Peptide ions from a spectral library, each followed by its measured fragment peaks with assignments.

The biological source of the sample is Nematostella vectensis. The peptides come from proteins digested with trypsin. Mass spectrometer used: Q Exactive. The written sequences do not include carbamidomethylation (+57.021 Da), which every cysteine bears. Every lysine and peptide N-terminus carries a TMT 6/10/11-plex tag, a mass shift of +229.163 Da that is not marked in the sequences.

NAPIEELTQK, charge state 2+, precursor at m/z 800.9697
230.169: 1.00 (intact tag)
140.047: 0.52
415.249: 0.47 (b(2))
344.212: 0.46 (b(1))
1443.799: 0.43
1186.682: 0.38 (y(8))
376.274: 0.36 (y(1))
110.071: 0.31
248.180: 0.29
387.254: 0.28 (a(2))
136.075: 0.22
605.379: 0.21 (y(3))
176.159: 0.19
156.076: 0.17
792.452: 0.16 (precursor-17(2+))
883.469: 0.15 (b(6))
718.464: 0.13 (y(4))
504.333: 0.13 (y(2))
355.193: 0.12
307.104: 0.12
168.065: 0.12
175.118: 0.11
1257.719: 0.11 (y(9))
188.159: 0.10
754.425: 0.10 (b(5))
847.506: 0.10 (y(5))
976.548: 0.09 (y(6))
996.552: 0.09 (b(7))
316.217: 0.09 (a(1))
266.078: 0.09
369.208: 0.08
1442.802: 0.08
625.387: 0.08 (b(4))
1371.771: 0.08
164.046: 0.07
1097.601: 0.07 (b(8))
325.114: 0.07
331.216: 0.07
284.088: 0.07
575.284: 0.07
539.336: 0.06
138.054: 0.06
1425.774: 0.06
1556.901: 0.06
158.135: 0.05
182.057: 0.05
351.198: 0.05
559.287: 0.05
133.043: 0.05
512.301: 0.05 (b(3))
779.777: 0.05
597.390: 0.05 (a(4))
289.093: 0.05
150.054: 0.04
513.251: 0.04
791.968: 0.04 (precursor-18(2+))
183.148: 0.04
433.294: 0.04
120.080: 0.04
469.228: 0.04 (int. PIEE)
616.350: 0.04
102.055: 0.04 (imm(E))
100.103: 0.04
531.263: 0.03
855.478: 0.03 (a(6))
447.313: 0.03
1243.673: 0.03
1225.652: 0.03 (b(9))
487.308: 0.03 (y(2)-17)
340.186: 0.03 (int. PIE)
859.397: 0.03
716.334: 0.03
1089.635: 0.03 (y(7))
215.138: 0.03
101.071: 0.03 (imm(Q))
273.212: 0.03
582.314: 0.03 (int. PIEEL)
122.036: 0.03
984.529: 0.03
726.435: 0.02 (a(5))
458.281: 0.02
587.371: 0.02 (y(3)-18)
1029.560: 0.02
337.184: 0.02
755.765: 0.02
1207.645: 0.02 (b(9)-18)
204.086: 0.02
211.144: 0.02
287.191: 0.02
1061.540: 0.02
700.292: 0.02
175.156: 0.02
141.102: 0.02
157.132: 0.02
609.813: 0.02
590.187: 0.02
923.400: 0.02
630.328: 0.02
202.082: 0.02
1079.593: 0.02 (b(8)-18)
Posterior probability: 0.99

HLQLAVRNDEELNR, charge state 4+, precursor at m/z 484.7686
110.071: 1.00 (imm(H))
367.227: 0.47 (b(1))
700.379: 0.38
230.169: 0.19 (intact tag)
1328.686: 0.18 (y(11))
339.233: 0.17 (a(1))
1215.601: 0.16 (y(10))
608.368: 0.16 (b(3))
104.053: 0.16
175.118: 0.15 (y(1))
468.291: 0.14
480.311: 0.14 (b(2))
101.071: 0.13 (imm(Q))
586.337: 0.12
497.337: 0.10
1439.716: 0.09 (y(12)-17)
831.419: 0.08
672.384: 0.08
1031.610: 0.07
803.424: 0.07
1331.757: 0.07
272.170: 0.06
402.244: 0.06 (y(3))
176.159: 0.05
660.328: 0.05 (y(5))
102.055: 0.05 (imm(E))
580.374: 0.05 (a(3))
359.211: 0.05
1456.744: 0.05 (y(12))
1144.566: 0.05 (y(9))
539.336: 0.04
815.534: 0.04
255.144: 0.04
472.295: 0.04
376.274: 0.04
653.424: 0.04
112.087: 0.04 (imm(R-17))
272.134: 0.04 (y(2)-17)
197.127: 0.03
889.396: 0.03 (y(7))
531.286: 0.03 (y(4))
158.092: 0.03 (y(1)-17)
167.092: 0.03
143.117: 0.03
1144.691: 0.03
665.881: 0.03
337.258: 0.03
289.160: 0.03 (y(2))
298.175: 0.03
1028.472: 0.02 (y(8)-17)
452.316: 0.02 (a(2))
556.281: 0.02
185.091: 0.02
669.365: 0.02
120.080: 0.02
115.086: 0.02
1273.734: 0.02
195.087: 0.02
683.355: 0.02
1311.666: 0.02 (y(11)-17)
426.289: 0.02
567.361: 0.02
240.659: 0.02 (b(2)(2+))
814.363: 0.02
157.133: 0.02
338.719: 0.02
927.448: 0.02
652.422: 0.02
242.149: 0.02 (int. LQ)
202.106: 0.02
1003.614: 0.02
1198.580: 0.02 (y(10)-17)
655.359: 0.01
780.394: 0.01
721.453: 0.01 (b(4))
255.108: 0.01
1440.824: 0.01
116.070: 0.01
792.490: 0.01 (b(5))
775.355: 0.01 (y(6))
766.509: 0.01
923.458: 0.01
222.654: 0.01
642.314: 0.01 (y(5)-18)
225.123: 0.01
136.075: 0.01
248.179: 0.01
212.066: 0.01
371.238: 0.01
1534.799: 0.01 (b(11))
423.233: 0.01
787.430: 0.01
355.198: 0.01
1038.481: 0.01
444.299: 0.01
156.076: 0.01
331.216: 0.01
545.312: 0.01
157.108: 0.01 (y(1)-18)
199.180: 0.01
Posterior probability: 0.99

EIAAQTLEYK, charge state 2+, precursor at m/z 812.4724
230.169: 1.00 (intact tag)
359.211: 0.60 (b(1))
104.053: 0.44
1467.807: 0.43
529.291: 0.42
376.274: 0.36 (y(1))
543.332: 0.32 (b(3))
472.297: 0.30 (b(2))
539.337: 0.28 (y(2))
660.331: 0.28
101.071: 0.26 (imm(Q))
175.118: 0.23
176.159: 0.22
614.368: 0.19 (b(4))
1466.807: 0.19
742.427: 0.17 (b(5))
1153.645: 0.15
358.228: 0.15
188.159: 0.15
668.380: 0.14 (y(3))
747.362: 0.13
632.337: 0.12
882.510: 0.11 (y(5))
843.475: 0.11 (b(6))
330.232: 0.11
112.087: 0.10
171.076: 0.10
1606.923: 0.10
729.352: 0.10
158.092: 0.10
444.301: 0.10 (a(2))
534.243: 0.10
1031.417: 0.09
1266.730: 0.09
932.442: 0.08
719.317: 0.08
781.463: 0.08 (y(4))
1025.412: 0.08
227.113: 0.08
889.427: 0.08
1081.606: 0.07 (y(7))
1046.483: 0.07
1085.599: 0.07 (b(8))
1152.640: 0.07 (y(8))
1031.082: 0.07
215.113: 0.06
186.087: 0.06
201.099: 0.06
964.717: 0.06
1449.790: 0.06
105.066: 0.06
1395.773: 0.06
1031.752: 0.06
136.075: 0.06 (imm(Y))
956.557: 0.05 (b(7))
116.070: 0.05
1025.746: 0.05
1010.566: 0.05 (y(6))
189.068: 0.05
140.047: 0.05
875.420: 0.05
1015.406: 0.05
158.135: 0.05
791.985: 0.05
283.103: 0.05
1249.670: 0.05
734.307: 0.05
113.071: 0.05
415.249: 0.05
198.087: 0.04
1025.083: 0.04
1583.635: 0.04
515.336: 0.04 (a(3))
501.294: 0.04
778.323: 0.04
691.287: 0.04
274.186: 0.04
169.060: 0.04
472.269: 0.04
143.081: 0.04
953.438: 0.04
714.431: 0.04 (a(5))
964.384: 0.04
834.687: 0.04
790.955: 0.04
719.378: 0.04
157.108: 0.04
110.071: 0.04
577.348: 0.04
232.139: 0.04
835.016: 0.04
420.200: 0.04
115.087: 0.04
100.102: 0.04
1571.622: 0.04
777.990: 0.03
338.145: 0.03
993.550: 0.03 (y(6)-17)
631.393: 0.03
303.111: 0.03
Posterior probability: 0.99

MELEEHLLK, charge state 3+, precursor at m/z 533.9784
110.071: 1.00 (imm(H))
489.358: 0.49 (y(2))
861.420: 0.46 (b(5))
602.442: 0.30 (y(3))
376.274: 0.27 (y(1))
732.377: 0.25 (b(4))
998.478: 0.25 (b(6))
230.169: 0.16 (intact tag)
979.496: 0.13
833.424: 0.11 (a(5))
603.335: 0.10 (b(3))
102.055: 0.09 (imm(E))
970.484: 0.07 (a(6))
267.108: 0.06 (int. EH)
370.254: 0.06 (y(4)(2+))
704.383: 0.05 (a(4))
223.155: 0.04 (int. HL-28)
251.149: 0.04 (int. HL)
361.209: 0.04 (b(1))
272.171: 0.04
249.097: 0.04 (int. EH-18)
221.103: 0.04
739.501: 0.03 (y(4))
952.474: 0.03
175.118: 0.03
332.230: 0.02
488.356: 0.02
860.416: 0.02
575.340: 0.02 (a(3))
462.257: 0.02 (a(2))
176.159: 0.02
201.123: 0.02
136.076: 0.02
120.081: 0.02
219.146: 0.02
556.285: 0.02 (b(7)(2+))
375.271: 0.01
156.076: 0.01
346.223: 0.01
380.193: 0.01 (int. EHL)
239.113: 0.01 (int. EH-28)
270.142: 0.01
241.082: 0.01 (int. EE-18)
731.373: 0.01
259.092: 0.01 (int. EE)
158.136: 0.01
173.128: 0.01
564.349: 0.01
362.181: 0.01 (int. EHL-18)
331.233: 0.01
206.127: 0.01
843.409: 0.01 (b(5)-18)
Posterior probability: 0.99